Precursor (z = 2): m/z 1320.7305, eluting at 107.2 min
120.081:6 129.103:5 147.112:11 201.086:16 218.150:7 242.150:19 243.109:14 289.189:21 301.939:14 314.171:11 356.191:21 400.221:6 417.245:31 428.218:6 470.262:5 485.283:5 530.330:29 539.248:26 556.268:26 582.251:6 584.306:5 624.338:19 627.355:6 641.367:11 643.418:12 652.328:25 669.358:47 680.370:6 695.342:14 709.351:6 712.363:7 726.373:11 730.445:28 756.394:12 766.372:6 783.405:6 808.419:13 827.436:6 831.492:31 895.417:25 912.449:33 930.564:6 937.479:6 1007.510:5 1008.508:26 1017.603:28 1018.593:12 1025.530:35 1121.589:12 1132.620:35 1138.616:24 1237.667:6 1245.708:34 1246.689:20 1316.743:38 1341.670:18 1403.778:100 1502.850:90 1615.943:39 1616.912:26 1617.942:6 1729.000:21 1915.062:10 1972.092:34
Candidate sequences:
* AEIQNLGGELIVSALDSVTSLIQAAK - 99%
Mods: none; Bond coverage: 23 of 25; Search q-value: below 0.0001; From protein: Catenin alpha-3 (Ctnna3, Q65CL1); Species: Mus musculus; Precursor neutral mass: 2639.446 Da; Residues the ladder does not order: A1-E2, Q4-N5
Fragment ions:
120.081 6 ?
129.103 5 y1-H2O
147.112 11 y1
201.086 16 b2
218.150 7 y2
242.150 19 int IQ
243.109 14 int QN
289.189 21 y3
301.939 14 ?
314.171 11 b3
356.191 21 int IQN
400.221 6 y4-NH3
417.245 31 y4
428.218 6 ?
470.262 5 ?
485.283 5 ?
530.330 29 y5
539.248 26 b5-NH3
556.268 26 b5
582.251 6 ?
584.306 5 ?
624.338 19 ?
627.355 6 ?
641.367 11 a6
643.418 12 y6
652.328 25 b6-NH3
669.358 47 b6
680.370 6 ?
695.342 14 ?
709.351 6 b7-NH3
712.363 7 ?
726.373 11 b7
730.445 28 y7
756.394 12 ?
766.372 6 b8-NH3
783.405 6 b8
808.419 13 ?
827.436 6 ?
831.492 31 y8
895.417 25 b9-NH3
912.449 33 b9
930.564 6 y9
937.479 6 ?
1007.510 5 b10-H2O
1008.508 26 b10-NH3
1017.603 28 y10
1018.593 12 ?
1025.530 35 b10
1121.589 12 b11-NH3
1132.620 35 y11
1138.616 24 b11
1237.667 6 b12
1245.708 34 y12
1246.689 20 ?
1316.743 38 y13
1341.670 18 ?
1403.778 100 y14
1502.850 90 y15
1615.943 39 y16
1616.912 26 ?
1617.942 6 ?
1729.000 21 y17
1915.062 10 y19
1972.092 34 y20

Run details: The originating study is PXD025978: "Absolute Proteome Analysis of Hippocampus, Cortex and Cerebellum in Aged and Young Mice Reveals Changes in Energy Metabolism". The sample material stems from Mus musculus. Label-free total protein approach proteomics comparing young (1 month) and aged (22 month) mouse brains. Hippocampus, frontal cortex and cerebellum from five animals per age group were analysed to assess age-related changes in energy metabolism and neurotransmission proteins. Sample details: strain: C57BL/10J; extract: SDS lysate, MED FASP LysC and trypsin digest. Cleaved with trypsin. Setup: Q Exactive HF, HCD.